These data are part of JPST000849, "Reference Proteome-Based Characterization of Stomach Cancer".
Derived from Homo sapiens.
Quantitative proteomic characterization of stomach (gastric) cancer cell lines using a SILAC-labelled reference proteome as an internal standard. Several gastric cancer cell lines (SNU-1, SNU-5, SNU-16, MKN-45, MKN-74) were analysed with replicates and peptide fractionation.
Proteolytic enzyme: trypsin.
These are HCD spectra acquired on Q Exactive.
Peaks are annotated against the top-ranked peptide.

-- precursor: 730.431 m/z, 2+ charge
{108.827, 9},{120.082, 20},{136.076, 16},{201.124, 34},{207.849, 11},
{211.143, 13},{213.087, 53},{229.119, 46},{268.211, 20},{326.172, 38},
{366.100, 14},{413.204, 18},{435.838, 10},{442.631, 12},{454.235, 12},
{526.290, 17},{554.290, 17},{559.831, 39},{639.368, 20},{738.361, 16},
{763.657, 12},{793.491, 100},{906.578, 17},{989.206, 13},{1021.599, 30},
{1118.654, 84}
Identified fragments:
268.211 y2 +LK(+8)
793.491 y7
906.578 y8 +L
1021.599 y9 +D
1118.654 y10 +P
559.831 y10²⁺
229.119 b2 +LD
201.124 a2
211.143 int LP
213.087 int PD
326.172 int DLP
413.204 int PLSD
526.290 int PLSDI
639.368 int PLSDIL
Proposed peptide: LDLPDLPLSDILK(+8)
Est. probability: 0.99
Modified residues: a heavy SILAC label on K13
Molecular formula: C61[13C]6H114N12[15N]2O21
Share of listed intensity explained: 77%
Backbone bonds with an ion: 6 of 12
Protein match: Cytospin-B (SPECC1, Q5M775)
Taxon: Homo sapiens
Precursor neutral mass: 1458.847 Da
Stretches of unproven order: L1-D2, P7-I11, L12-K13